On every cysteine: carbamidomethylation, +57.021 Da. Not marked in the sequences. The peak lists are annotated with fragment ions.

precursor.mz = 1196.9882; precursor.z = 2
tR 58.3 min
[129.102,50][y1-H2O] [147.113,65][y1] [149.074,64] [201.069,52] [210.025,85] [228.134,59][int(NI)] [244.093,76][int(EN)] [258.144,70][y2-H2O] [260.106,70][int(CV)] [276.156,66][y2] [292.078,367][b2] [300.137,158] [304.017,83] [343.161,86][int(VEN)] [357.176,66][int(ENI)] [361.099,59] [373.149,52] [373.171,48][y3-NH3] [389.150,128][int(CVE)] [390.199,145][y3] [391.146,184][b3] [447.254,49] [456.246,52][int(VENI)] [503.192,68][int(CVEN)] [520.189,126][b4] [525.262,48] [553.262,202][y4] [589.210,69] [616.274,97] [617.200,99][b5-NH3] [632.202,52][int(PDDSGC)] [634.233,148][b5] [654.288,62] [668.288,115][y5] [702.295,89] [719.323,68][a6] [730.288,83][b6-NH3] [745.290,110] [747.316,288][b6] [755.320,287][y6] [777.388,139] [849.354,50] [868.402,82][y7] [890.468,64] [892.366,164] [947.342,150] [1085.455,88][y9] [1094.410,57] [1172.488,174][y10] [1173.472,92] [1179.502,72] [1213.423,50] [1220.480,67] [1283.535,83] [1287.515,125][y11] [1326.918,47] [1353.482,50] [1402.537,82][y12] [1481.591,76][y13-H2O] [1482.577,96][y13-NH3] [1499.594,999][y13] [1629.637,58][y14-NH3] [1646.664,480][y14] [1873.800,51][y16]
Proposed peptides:
* MCVENIFPDDSGCISDYNEK [0.99]
Modified residues: only the fixed ones; Elemental formula: C99H149N25O38S3; Calculated mass: 2391.9657 Da; Precursor error: -1.6 ppm; Source protein: NACHT, LRR and PYD domains-containing protein 9 (NLRP9, Q7RTR0); Position in protein: 596-615

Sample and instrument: Species of origin: Homo sapiens. The sample: material: oocyte (single cell); time: metaphase II; treatment: in vivo maturation. The protease used was trypsin. Instrument = Q Exactive HF; fragmentation = HCD.